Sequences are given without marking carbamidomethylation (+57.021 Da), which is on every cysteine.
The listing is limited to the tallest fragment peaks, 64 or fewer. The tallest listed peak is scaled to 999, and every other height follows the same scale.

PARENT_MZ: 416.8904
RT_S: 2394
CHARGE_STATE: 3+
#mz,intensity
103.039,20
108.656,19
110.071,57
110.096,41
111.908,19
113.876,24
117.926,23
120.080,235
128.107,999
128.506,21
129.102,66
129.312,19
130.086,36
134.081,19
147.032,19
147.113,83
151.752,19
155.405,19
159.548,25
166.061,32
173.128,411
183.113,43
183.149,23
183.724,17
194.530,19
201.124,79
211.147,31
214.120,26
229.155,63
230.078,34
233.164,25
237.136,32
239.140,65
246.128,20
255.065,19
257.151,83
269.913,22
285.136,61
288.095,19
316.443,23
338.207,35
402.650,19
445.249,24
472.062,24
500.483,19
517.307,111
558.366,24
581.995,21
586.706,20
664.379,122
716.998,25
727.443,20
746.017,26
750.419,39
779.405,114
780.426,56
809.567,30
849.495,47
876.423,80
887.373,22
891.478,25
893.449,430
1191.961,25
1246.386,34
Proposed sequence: (ac)-LTVNDFVRDK (secure, 99%)
PTMs: acetylation on the N-terminus
Formula: C55H89N15O18
Calculated mass: 1247.6510 Da
Precursor error: -1.3 ppm
Neutral mass: 1247.649 Da
Residues the ladder does not order: L1-T2, V7-D9
Assigned peaks:
y1+: 147.11
y4+: 517.31
y5+: 664.38
y6+: 779.41
y7+: 893.45
b2+: 257.15
y1-H2O+: 129.10
y1-NH3+: 130.09
y7-NH3+: 876.42
b2-H2O+: 239.14
b3-H2O+: 338.21
a1+: 128.11
a2+: 229.16
internal TV-CO: 173.13
internal TV-H2O: 183.11
internal TV: 201.12
internal VN: 214.12
internal ND: 230.08
Imm-F: 120.08

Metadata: Species: Homo sapiens. Protease for the digest: trypsin. Fragmentation used: HCD.